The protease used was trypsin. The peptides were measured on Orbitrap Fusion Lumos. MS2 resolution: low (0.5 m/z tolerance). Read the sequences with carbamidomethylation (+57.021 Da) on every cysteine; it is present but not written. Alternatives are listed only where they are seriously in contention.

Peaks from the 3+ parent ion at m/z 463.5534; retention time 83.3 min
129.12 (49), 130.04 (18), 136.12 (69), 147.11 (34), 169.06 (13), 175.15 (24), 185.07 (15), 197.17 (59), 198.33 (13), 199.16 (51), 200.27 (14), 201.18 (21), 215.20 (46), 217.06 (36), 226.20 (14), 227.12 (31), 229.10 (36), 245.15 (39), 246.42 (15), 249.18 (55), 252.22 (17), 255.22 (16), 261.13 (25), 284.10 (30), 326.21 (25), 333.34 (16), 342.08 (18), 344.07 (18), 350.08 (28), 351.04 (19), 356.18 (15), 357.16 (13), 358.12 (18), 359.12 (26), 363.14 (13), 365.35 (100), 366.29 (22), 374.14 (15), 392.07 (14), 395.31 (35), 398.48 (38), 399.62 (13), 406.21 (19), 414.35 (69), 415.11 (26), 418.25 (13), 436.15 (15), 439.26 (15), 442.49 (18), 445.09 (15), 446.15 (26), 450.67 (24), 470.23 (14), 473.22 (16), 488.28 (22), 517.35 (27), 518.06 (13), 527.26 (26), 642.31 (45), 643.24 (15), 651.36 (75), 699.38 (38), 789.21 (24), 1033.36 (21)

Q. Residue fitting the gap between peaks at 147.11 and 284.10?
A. The residue mass of histidine (H) is 137.06, which matches the gap of 136.99.

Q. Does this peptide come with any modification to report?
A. No, none.

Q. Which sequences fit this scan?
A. EILDEFDENHK (99%)

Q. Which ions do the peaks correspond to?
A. 365.35 -> b6-18^2; 129.12 -> y1-18; 215.20 -> a2; 642.31 -> y5; 395.31 -> y6^2; 147.11 -> y1; 284.10 -> y2; 517.35 -> y8^2; 527.26 -> y4; 789.21 -> y6; 1033.36 -> y8; 643.24 -> y5 13C; 374.14 -> b6^2; 356.18 -> b3

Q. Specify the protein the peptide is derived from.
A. Tryptophan synthase (TRP5, P00931), residues 291 to 301.

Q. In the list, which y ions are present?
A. y1, y2, y4, y5, y6 and y8.

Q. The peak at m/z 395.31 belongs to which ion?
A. m/z 395.31 = y6^2; the last 6 residues (FDENHK), charge 2+.

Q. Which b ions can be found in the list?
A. b3 and b6.